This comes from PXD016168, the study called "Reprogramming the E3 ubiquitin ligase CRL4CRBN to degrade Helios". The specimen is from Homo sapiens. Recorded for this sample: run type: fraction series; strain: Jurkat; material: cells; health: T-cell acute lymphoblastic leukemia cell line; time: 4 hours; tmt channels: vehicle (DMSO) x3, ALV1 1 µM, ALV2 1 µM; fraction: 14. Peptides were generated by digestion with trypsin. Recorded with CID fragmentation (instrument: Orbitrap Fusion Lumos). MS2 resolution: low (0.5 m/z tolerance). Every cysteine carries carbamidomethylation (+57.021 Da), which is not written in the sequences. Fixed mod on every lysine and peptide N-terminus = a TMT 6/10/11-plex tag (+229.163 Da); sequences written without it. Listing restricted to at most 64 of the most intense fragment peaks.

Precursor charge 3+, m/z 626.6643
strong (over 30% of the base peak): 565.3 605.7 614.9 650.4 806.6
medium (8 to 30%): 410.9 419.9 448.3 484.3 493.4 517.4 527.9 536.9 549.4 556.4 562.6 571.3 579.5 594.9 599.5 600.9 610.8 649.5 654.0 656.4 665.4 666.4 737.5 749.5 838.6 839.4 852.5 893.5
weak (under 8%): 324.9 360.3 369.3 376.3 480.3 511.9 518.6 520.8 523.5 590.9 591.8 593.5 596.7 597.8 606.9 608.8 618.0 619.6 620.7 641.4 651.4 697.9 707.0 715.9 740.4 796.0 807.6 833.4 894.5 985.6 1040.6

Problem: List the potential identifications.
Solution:
* HLVSATM[+15.9949]SGVTTCLR (99%)

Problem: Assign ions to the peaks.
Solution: 369.3 (b5^2); 419.9 (b6^2); 448.3 (y3); 480.3 (b2); 484.3 (b7-H2O^2); 493.4 (b7^2); 520.8 (y9^2); 527.9 (b8-H2O^2); 536.9 (b8^2); 549.4 (y4); 556.4 (b9-H2O^2); 565.3 (b9^2); 571.3 (y10^2); 579.5 (b3); 614.9 (b10^2); 650.4 (y5); 651.4 (y5 iso1); 656.4 (b11-H2O^2); 665.4 (b11^2); 715.9 (b12^2); 737.5 (b5); 749.5 (y6); 796.0 (b13^2); 806.6 (y7); 807.6 (y7 iso1); 838.6 (b6); 852.5 (b14^2); 893.5 (y8); 894.5 (y8 iso1); 985.6 (b7); 1040.6 (y9)

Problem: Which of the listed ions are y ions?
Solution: y3, y4, y5, y6, y7, y8, y9 and y10.